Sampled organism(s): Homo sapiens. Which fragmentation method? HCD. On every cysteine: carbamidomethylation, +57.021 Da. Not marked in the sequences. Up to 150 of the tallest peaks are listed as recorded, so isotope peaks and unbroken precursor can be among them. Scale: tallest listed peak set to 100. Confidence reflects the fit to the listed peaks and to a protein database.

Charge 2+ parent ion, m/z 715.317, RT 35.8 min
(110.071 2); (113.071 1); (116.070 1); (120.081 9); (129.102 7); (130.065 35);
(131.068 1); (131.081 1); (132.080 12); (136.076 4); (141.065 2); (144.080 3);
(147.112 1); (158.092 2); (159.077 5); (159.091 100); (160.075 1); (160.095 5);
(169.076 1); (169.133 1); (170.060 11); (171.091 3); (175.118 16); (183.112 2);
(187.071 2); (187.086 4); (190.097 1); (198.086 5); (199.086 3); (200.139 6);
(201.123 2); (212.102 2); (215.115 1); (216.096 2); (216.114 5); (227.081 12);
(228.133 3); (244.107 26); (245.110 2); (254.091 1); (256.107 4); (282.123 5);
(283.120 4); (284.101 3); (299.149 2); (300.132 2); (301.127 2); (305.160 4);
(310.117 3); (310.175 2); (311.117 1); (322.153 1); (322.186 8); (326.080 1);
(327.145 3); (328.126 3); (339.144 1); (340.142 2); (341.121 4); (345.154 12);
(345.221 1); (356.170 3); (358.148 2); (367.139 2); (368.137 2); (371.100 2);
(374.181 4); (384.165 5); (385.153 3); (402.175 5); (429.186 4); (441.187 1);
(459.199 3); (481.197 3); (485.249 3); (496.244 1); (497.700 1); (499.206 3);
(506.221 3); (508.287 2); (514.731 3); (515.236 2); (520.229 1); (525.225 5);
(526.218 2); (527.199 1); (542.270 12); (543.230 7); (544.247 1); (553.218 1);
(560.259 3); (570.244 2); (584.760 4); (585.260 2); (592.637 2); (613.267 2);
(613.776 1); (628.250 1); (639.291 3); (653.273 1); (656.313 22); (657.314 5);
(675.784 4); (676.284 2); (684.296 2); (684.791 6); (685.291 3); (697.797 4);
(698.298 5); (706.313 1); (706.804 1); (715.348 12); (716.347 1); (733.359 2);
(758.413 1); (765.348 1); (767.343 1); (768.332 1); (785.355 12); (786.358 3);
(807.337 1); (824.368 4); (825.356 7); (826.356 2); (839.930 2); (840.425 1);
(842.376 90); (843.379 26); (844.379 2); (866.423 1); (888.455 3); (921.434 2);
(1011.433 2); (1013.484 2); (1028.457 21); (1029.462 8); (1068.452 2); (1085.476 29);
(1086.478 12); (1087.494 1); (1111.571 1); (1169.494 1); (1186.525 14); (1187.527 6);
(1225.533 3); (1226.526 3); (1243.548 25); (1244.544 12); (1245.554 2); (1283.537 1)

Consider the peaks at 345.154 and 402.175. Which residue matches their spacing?
The gap is 57.021, which matches glycine (G), residue mass 57.021.

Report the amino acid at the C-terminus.
R (arginine).

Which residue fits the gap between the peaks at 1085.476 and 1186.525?
The gap comes to 101.049. The residue that fits is threonine (T), residue mass 101.048.

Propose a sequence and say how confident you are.
WGTGWGENGYFR (almost certain)

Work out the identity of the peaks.
Imm-F at 120.081; int. GT-CO at 131.081; Imm-Y at 136.076; int. GT-H2O at 141.065; y1-NH3 at 158.092; int. GT at 159.077; Imm-W at 159.091; Imm-W+i at 160.095; y1 at 175.118; int. GE at 187.071; int. GTG-H2O at 198.086; int. GTG at 216.096; a2 at 216.114; b2 at 244.107; b2+i at 245.110; int. GWG at 301.127; y2-NH3 at 305.160; y2 at 322.186; b3-H2O at 327.145; b3 at 345.154; a4 at 374.181; b4-H2O at 384.165; b4 at 402.175; y3 at 485.249; y8-NH3²⁺ at 506.221; y8²⁺ at 514.731; y8²⁺+i at 515.236; y4 at 542.270; b5-H2O at 570.244; y10-H2O²⁺ at 584.760; y10-H2O²⁺+i at 585.260; y11-H2O²⁺ at 613.267; y5-NH3 at 639.291; y5 at 656.313; y5+i at 657.314; precursor-H2O²⁺ at 706.313; precursor-NH3²⁺ at 706.804; y6-H2O at 767.343; y6-NH3 at 768.332; y6 at 785.355; y6+i at 786.358; y7-H2O at 824.368; y7-NH3 at 825.356; y7-NH3+i at 826.356; y7 at 842.376; y7+i at 843.379; y7+2i at 844.379; y8-NH3 at 1011.433; y8 at 1028.457; y8+i at 1029.462; y9-NH3 at 1068.452; y9 at 1085.476; y9+i at 1086.478; y10-NH3 at 1169.494; y10 at 1186.525; y10+i at 1187.527; y11-H2O at 1225.533; y11-H2O+i at 1226.526; y11 at 1243.548; y11+i at 1244.544; y11+2i at 1245.554

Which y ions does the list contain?
y1, y2, y3, y4, y5, y6, y7, y8, y9, y10 and y11.